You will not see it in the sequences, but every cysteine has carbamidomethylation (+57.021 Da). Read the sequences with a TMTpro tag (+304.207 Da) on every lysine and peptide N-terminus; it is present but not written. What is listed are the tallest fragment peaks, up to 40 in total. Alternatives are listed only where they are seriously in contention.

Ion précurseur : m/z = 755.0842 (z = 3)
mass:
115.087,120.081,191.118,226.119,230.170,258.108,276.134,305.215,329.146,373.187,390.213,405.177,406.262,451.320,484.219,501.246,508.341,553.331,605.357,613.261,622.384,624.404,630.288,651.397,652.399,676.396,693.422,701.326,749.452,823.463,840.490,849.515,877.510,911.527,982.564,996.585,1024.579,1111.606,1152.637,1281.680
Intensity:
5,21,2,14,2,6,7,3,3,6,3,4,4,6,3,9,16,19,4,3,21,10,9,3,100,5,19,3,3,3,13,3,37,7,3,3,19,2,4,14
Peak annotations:
451.32,y1
508.34,y2
622.38,y3
693.42,y4
840.49,y5
911.53,y6
982.56,y7
1111.61,y8
406.26,b1
553.33,b2
652.40,b3
749.45,b4
877.51,b5
1024.58,b6
1152.64,b7
1281.68,b8
605.36,y3-NH3
676.40,y4-NH3
823.46,y5-NH3
624.40,a3
849.52,a5
996.59,a6
226.12,int. PQ
258.11,int. QE
276.13,int. QF
329.15,int. QEA
373.19,int. PQF
405.18,int. FQE
501.25,int. PQFQ
630.29,int. PQFQE
701.33,int. PQFQEA
120.08,imm(F)
305.22,whole tag
Top hit: TFVPQFQEAAFANGK
How sure: near certain, 99%
Precursor mass error: +0.6 ppm; Cleavages seen: 14 of 14; From protein: BRISC and BRCA1-A complex member 2 (Babam2, Q6P7Q1); Protein positions: 368-382; Protein's organism: Rattus norvegicus; Residues the ladder does not order: none

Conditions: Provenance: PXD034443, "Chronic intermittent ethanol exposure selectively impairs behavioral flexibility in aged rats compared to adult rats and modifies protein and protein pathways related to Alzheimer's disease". The sample was obtained from Rattus norvegicus. Recorded for this sample: material: hippocampus; time: aged (70 weeks old at start); tmt mix: ethanol gavage and water gavage rats; fraction: 12. Digestion of the proteins employed trypsin. Run on Q Exactive HF.